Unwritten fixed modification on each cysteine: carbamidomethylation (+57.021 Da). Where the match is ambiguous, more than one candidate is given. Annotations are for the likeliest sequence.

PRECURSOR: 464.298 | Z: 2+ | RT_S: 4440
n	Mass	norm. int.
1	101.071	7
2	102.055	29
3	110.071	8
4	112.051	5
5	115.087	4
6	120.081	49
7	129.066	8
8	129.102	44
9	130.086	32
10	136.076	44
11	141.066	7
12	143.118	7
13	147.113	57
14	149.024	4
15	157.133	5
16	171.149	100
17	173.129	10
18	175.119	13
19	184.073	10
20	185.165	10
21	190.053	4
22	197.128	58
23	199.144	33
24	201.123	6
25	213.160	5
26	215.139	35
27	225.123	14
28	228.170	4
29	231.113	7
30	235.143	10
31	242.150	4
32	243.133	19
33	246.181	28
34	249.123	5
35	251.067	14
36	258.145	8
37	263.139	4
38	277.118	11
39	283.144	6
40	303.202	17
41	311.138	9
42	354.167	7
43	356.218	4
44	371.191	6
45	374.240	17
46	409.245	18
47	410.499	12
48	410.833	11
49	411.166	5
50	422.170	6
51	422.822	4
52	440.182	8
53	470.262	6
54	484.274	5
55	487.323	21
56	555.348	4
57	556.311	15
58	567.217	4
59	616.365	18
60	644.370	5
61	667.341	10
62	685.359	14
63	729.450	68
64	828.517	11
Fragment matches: imm. E = 102.055, y_1-H2O = 129.102, y_1-NH3 = 130.086, y_1 = 147.113, a_2 = 171.149, b_2 = 199.144, y_2-H2O = 228.170, internal-LAG = 242.150, y_2 = 246.181, y_3 = 303.202, internal-LEL = 356.218, internal-ELAG = 371.191, y_4 = 374.240, y_5 = 487.323, y_6 = 616.365, y_7 = 729.450, y_8 = 828.517
Proposed sequence: VVLELAGVK [0.99]
Mods: none; Residues whose order the peaks leave open: none

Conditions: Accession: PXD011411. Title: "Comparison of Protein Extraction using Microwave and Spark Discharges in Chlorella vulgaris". The biological material was derived from Chlorella vulgaris. Recorded for this sample: material: whole cells; treatment: spark discharge; extract: pellet; time: directly processed. The enzyme used for digestion was trypsin. Run on Q Exactive, fragmented with HCD.